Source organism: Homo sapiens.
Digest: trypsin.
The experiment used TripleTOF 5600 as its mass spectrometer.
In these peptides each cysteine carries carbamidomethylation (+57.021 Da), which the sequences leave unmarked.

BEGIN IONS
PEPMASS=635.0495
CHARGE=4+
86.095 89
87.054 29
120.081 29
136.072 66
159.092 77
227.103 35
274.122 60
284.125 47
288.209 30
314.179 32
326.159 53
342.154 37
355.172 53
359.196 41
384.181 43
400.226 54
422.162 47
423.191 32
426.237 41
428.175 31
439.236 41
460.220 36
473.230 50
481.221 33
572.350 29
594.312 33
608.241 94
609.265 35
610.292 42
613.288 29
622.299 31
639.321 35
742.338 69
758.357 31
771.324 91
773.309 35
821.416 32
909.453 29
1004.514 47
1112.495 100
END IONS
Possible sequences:
1. TGLSNPDGLAVDWVGGNLYWCDK (probable, 90%)
Mods: only the fixed ones | Explained intensity: 36% | Backbone bonds with an ion: 7 of 22 | Taxon: Homo sapiens | Precursor neutral mass: 2536.169 Da
Peaks accounted for:
ion	m/z
immonium L/I	86.10
immonium W	159.09
b4	359.20
y3	422.16
b5	473.23
y4	608.24
b8	742.34
y5	771.32
y9	1112.50